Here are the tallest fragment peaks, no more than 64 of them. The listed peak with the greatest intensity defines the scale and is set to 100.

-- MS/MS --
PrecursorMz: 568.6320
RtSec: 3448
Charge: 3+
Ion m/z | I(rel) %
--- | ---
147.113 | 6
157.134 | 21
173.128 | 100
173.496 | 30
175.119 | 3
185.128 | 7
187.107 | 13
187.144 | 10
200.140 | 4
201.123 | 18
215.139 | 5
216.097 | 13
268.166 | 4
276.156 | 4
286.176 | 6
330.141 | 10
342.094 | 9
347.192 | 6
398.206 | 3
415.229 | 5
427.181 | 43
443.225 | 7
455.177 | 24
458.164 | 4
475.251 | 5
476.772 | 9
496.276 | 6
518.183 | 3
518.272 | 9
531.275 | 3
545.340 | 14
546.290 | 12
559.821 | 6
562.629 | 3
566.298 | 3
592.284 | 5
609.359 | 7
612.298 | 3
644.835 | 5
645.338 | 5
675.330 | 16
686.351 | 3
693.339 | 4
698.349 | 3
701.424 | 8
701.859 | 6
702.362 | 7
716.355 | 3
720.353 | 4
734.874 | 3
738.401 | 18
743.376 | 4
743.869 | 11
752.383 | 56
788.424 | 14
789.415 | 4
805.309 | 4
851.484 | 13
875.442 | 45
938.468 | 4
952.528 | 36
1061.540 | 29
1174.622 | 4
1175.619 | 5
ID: TVTNNLK[Carboxymethyl]SLEAQAEK (more likely than not, 75%)
Labelled peaks: 147.113 = y1, 276.156 = y2, 347.192 = y3, 475.251 = y4, 546.290 = y5, 675.330 = y6, 788.424 = y7, 875.442 = y8, 1061.540 = y9, 531.275 = y9++, 1174.622 = y10, 644.835 = y11++, 701.859 = y12++, 752.383 = y13++, 201.123 = b2, 415.229 = b7++, 693.339 = y12-NH3++, 743.376 = y13-H2O++, 743.869 = y13-NH3++, 398.206 = b4-H2O, 173.128 = a2, 562.629 = p-H2O+++, 216.097 = internal TN, 330.141 = internal TNN, 443.225 = internal TNNL, 645.338 = y11++ iso1, 702.362 = y12++ iso1, 1175.619 = y10 iso1

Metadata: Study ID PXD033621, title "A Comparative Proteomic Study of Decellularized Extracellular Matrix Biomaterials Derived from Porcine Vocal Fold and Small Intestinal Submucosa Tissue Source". Species: Sus scrofa. The sample: material: vocal fold; treatment: native (not decellularized). Proteins were proteolysed with trypsin. Spectra were acquired on Orbitrap Fusion.